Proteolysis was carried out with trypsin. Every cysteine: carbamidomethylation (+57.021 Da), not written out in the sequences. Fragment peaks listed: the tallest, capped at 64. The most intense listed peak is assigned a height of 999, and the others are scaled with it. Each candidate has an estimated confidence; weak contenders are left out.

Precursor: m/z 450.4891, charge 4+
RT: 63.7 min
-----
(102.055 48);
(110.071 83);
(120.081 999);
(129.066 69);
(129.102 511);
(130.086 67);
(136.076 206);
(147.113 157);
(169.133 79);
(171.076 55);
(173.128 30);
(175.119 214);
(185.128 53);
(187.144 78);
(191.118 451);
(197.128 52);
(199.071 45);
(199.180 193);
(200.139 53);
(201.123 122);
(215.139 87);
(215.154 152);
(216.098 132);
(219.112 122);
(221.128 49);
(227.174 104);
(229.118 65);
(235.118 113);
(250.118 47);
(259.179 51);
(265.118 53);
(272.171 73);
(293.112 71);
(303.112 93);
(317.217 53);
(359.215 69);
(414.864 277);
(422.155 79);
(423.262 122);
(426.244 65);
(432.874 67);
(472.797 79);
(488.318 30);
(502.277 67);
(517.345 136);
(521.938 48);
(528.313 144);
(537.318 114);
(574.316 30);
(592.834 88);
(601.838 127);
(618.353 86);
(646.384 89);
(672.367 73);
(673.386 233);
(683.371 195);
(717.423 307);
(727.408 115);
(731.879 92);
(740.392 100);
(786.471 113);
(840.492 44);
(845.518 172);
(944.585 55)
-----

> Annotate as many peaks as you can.
175.119 (y1+); 517.345 (y4+); 259.179 (y4++); 646.384 (y5+); 717.423 (y6+); 359.215 (y6++); 845.518 (y7+); 423.262 (y7++); 944.585 (y8+); 472.797 (y8++); 537.318 (y9++); 601.838 (y10++); 683.371 (y11++); 740.392 (y12++); 219.112 (b2+); 200.139 (y3-NH3++); 528.313 (y9-H2O++); 592.834 (y10-H2O++); 731.879 (y12-NH3++); 191.118 (a2+); 187.144 (internal TI-CO); 197.128 (internal TI-H2O); 201.123 (internal EV-CO); 215.139 (internal TI); 216.098 (internal TN); 229.118 (internal EV); 265.118 (internal YE-CO); 293.112 (internal YE); 422.155 (internal YEE); 102.055 (imm(E)); 120.081 (imm(F)); 136.076 (imm(Y))

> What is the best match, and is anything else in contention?
1) AFTNYEEVKAETIKR | very strong

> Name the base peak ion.
m/z 120.081 is identified as imm(F), representing the immonium ion of phenylalanine.